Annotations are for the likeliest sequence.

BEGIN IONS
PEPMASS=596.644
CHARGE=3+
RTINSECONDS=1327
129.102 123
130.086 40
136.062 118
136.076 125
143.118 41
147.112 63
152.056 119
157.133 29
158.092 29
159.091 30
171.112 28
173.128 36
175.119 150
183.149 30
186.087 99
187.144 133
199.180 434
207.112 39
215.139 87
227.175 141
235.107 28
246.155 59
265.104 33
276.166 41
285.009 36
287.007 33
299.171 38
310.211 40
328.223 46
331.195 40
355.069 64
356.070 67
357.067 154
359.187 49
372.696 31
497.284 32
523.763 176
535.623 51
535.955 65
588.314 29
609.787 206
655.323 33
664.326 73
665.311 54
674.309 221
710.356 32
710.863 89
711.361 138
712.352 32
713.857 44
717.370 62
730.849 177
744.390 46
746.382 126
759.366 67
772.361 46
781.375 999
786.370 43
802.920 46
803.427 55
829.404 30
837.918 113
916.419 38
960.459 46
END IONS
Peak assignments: 175.119 y(1) +R | 588.314 y(4) +QRE | 717.370 y(5) +E | 359.187 y(5)(2+) | 523.763 y(8)(2+) +LTD | 609.787 y(10)(2+) +GD | 674.309 y(11)(2+) +E | 730.849 y(12)(2+) +L | 781.375 y(13)(2+) +T | 837.918 y(14)(2+) +I | 227.175 b(2) +II | 328.223 b(3) +T | 158.092 y(1)-17 | 916.419 y(7)-17 | 665.311 y(11)-18(2+) | 829.404 y(14)-17(2+) | 310.211 b(3)-18 | 199.180 a(2) | 187.144 int(IT-28) | 215.139 int(IT)
First choice: IITLEGDLTDEQRER (99%)
Elemental formula: C74H126N22O29
Monoisotopic mass: 1786.9061 Da
Explained intensity: 55%
Protein: OsmC-related redox protein (CCNA_03093, A0A0H3CDX4)
Protein positions: 99-113
Organism: Caulobacter vibrioides
Stretches of unproven order: G6-D7, L8-D10, Q12-E14

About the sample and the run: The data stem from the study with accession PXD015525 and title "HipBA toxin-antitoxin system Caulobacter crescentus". The sample comes from Caulobacter vibrioides NA1000. Sample details: strain: NA1000; material: cells; genotype: wild type; time: exponential phase; medium: PYE; extract: SCX fraction, IMAC phosphopeptide enrichment. Digestion of the proteins employed trypsin. Mass spectrometer: Q Exactive. Fragmentation method: HCD.